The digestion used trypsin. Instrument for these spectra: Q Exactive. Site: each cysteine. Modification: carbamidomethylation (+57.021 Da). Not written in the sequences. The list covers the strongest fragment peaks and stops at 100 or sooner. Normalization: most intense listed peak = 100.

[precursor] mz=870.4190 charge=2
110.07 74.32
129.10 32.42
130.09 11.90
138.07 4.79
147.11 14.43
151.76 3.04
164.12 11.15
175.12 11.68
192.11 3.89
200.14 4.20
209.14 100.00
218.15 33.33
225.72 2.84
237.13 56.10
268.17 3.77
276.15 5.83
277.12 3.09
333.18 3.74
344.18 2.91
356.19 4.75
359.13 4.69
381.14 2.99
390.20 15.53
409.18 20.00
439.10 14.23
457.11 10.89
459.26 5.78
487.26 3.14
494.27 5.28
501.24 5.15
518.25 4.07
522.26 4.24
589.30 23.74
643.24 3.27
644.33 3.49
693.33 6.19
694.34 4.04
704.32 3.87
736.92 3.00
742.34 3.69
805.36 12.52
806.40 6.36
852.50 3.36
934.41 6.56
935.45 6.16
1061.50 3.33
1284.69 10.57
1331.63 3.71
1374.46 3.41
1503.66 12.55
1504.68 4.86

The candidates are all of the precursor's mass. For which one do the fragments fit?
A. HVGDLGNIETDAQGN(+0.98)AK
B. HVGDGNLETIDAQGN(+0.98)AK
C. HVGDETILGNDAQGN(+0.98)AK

Answer: A (HVGDLGNIETDAQGN(+0.98)AK). Match counts for b and y ions: 16 for A, 11 for B and 10 for C.

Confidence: confident
Matched peaks: immonium H 110.07 | y1-H2O 129.10 | y1-NH3 130.09 | y1 147.11 | y2-H2O 200.14 | a2 209.14 | y2 218.15 | b2 237.13 | b3-H2O 276.15 | y3 333.18 | internal-IET 344.18 | y4 390.20 | b4 409.18 | a5 494.27 | y5-NH3 501.24 | y5 518.25 | b5 522.26 | y6 589.30 | b7 693.33 | y7 704.32 | y8 805.36 | b8 806.40 | y9 934.41 | b9 935.45 | y13 1331.63 | b15-H2O 1504.68